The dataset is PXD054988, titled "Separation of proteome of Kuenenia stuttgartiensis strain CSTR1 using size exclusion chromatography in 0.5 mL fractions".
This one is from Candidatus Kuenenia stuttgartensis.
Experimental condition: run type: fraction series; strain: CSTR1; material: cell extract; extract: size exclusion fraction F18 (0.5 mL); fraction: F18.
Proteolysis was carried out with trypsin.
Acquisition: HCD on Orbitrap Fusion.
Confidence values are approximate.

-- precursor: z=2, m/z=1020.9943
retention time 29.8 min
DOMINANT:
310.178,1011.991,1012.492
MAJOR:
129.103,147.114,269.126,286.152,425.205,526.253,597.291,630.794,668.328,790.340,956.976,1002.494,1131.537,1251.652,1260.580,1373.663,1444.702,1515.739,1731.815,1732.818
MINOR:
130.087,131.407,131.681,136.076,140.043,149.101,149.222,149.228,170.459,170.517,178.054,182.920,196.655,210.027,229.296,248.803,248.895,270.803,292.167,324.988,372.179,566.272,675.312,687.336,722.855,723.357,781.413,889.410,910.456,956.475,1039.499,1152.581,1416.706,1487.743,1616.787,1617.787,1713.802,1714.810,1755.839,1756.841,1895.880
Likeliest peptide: ERPYEDVLEELAATDYK (firm)
PTMs: none | Precursor error: +2.6 ppm | Explained intensity: 90% | Cleavages seen: 14 of 16 | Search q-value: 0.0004 | Residues the ladder does not order: P3-E5
Fragment annotation: parent-NH3^2 = 1012.492; y(2) = 310.178; parent-H2O^2 = 1011.991; b(15) iso1 = 1732.818; b(15) = 1731.815; y(4) = 526.253; b(10)^2 = 630.794; b(6) = 790.340; b(10) = 1260.580; y(5) = 597.291; y(6) = 668.328; y(16)^2 iso1 = 956.976; y(3) = 425.205; b(2) = 286.152; b(12) = 1444.702; b(2)-NH3 = 269.126; b(9) = 1131.537; b(11) = 1373.663; b(8) = 1002.494; b(13) = 1515.739; y(1) = 147.114; y(1)-H2O = 129.103; y(11) = 1251.652; y(7) = 781.413; Y immonium = 136.076; b(7) = 889.410; b(11)^2 = 687.336; y(15) iso1 = 1756.841; y(16)^2 = 956.475; b(12)^2 iso1 = 723.357; b(9)^2 = 566.272; y(8) = 910.456; b(12)^2 = 722.855; y(15) = 1755.839; y(1)-NH3 = 130.087; y(2)-H2O = 292.167; b(14) iso1 = 1617.787; b(5) = 675.312; b(15)-H2O iso1 = 1714.810; y(9) = 1039.499; y(10) = 1152.581; b(14) = 1616.787; a(13) = 1487.743; b(15)-H2O = 1713.802; a(12) = 1416.706; LEE internal = 372.179